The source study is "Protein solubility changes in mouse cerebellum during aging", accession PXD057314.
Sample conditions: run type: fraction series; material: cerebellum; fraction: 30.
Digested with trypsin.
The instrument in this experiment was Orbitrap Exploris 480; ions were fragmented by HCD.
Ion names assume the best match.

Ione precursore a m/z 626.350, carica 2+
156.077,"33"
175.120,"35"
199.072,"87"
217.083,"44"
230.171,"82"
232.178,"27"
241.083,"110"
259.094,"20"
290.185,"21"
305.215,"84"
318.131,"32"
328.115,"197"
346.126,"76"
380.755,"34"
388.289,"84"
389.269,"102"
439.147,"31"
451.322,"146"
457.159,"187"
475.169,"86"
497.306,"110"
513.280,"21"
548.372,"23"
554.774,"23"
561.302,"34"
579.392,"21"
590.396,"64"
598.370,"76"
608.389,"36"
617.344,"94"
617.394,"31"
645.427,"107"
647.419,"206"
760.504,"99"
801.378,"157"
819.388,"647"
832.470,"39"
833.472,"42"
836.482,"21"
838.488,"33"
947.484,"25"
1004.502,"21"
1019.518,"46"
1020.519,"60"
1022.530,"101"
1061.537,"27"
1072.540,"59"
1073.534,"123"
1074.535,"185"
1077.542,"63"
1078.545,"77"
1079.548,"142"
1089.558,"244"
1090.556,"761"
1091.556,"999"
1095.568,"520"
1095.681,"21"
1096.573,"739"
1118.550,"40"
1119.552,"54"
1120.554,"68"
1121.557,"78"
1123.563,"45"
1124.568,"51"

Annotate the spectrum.
y1 +K(tmtpro) 451.322; y4(2+) +LGR 389.269; y6(2+) +SE 497.306; b2 +(ac)-SE 259.094; b3 +S 346.126; b4 +E 475.169; b7 +LGR 801.378; y2-NH3 590.396; y3-NH3 647.419; y4-NH3 760.504; y4-NH3(2+) 380.755; b2-H2O 241.083; b3-H2O 328.115; b4-H2O 457.159; a3 318.131; prec-H2O(2+) 617.344; cleaved tag 305.215

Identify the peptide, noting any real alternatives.
(ac)-SESELGRK(tmtpro)
Certainty: near certain
Also possible: none

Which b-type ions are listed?
b2, b3, b4 and b7.